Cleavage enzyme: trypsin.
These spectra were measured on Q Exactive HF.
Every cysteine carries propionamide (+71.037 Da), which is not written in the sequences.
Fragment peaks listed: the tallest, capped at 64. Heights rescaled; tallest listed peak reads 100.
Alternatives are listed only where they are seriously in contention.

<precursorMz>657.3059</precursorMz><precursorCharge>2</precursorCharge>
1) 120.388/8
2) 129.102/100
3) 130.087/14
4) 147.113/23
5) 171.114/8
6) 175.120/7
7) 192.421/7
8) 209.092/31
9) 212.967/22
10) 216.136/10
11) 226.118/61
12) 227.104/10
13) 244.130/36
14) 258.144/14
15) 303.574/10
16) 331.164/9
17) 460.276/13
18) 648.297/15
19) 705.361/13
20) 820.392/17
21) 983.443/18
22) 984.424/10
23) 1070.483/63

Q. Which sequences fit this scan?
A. DKSYDNMALEK
P(correct): 99%

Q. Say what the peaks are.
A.
ion	m/z
y1-H2O	129.102
y1-NH3	130.087
y1	147.113
a2	216.136
b2-H2O	226.118
b2-NH3	227.104
b2	244.130
y2-H2O	258.144
b3	331.164
y4	460.276
p-H2O(2+)	648.297
y6	705.361
y7	820.392
y8	983.443
y9	1070.483

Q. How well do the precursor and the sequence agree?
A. With a calculated m/z of 657.3057, the error comes to +0.3 ppm.

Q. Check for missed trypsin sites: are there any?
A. Cleavage did not occur after K2; the total is 1.